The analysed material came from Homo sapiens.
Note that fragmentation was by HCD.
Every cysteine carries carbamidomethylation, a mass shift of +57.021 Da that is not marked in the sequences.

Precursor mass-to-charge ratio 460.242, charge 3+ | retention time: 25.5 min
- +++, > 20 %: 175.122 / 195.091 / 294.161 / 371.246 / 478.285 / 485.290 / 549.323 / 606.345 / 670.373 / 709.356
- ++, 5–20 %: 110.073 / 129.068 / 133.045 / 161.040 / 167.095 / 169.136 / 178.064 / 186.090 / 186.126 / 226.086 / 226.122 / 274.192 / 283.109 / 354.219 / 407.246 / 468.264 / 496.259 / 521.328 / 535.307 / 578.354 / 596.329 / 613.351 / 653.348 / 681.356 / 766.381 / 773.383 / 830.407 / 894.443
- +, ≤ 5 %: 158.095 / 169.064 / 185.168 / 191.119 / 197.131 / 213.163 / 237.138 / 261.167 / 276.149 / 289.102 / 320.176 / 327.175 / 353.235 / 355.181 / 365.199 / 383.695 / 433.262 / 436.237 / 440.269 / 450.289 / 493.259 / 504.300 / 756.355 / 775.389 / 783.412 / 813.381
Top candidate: HVLAAGCGQNPVR, strong, 95%
Modified residues: only the fixed ones
Intensity explained: 62%
Bonds covered: 8 of 12
Protein match: Acetyl-CoA acetyltransferase, cytosolic (ACAT2, Q9BWD1)
Protein positions: 59-71
Observed mass: 1377.704 Da
Order not fixed by the main ion series: H1-V2, L3-G6
Ion assignments: 371.246 y3 | 485.290 y4 | 175.122 y1 | 549.323 b6 | 670.373 y6 | 709.356 b7 | 613.351 y5 | 186.090 int GQ | 468.264 y4-NH3 | 653.348 y6-NH3 | 830.407 y7 | 354.219 y3-NH3 | 274.192 y2 | 596.329 y5-NH3 | 681.356 a7 | 129.068 int AG | 186.126 y3++ | 766.381 b8 | 169.136 int PV-CO | 894.443 b9 | 110.073 imm H | 133.045 imm C(cam) | 521.328 a6 | 353.235 y3-H2O | 813.381 y7-NH3 | 158.095 y1-NH3 | 213.163 int VL | 197.131 int PV | 327.175 y6-NH3++ | 289.102 int AGC | 185.168 int VL-CO | 237.138 b2 | 355.181 b7++ | 383.695 b8++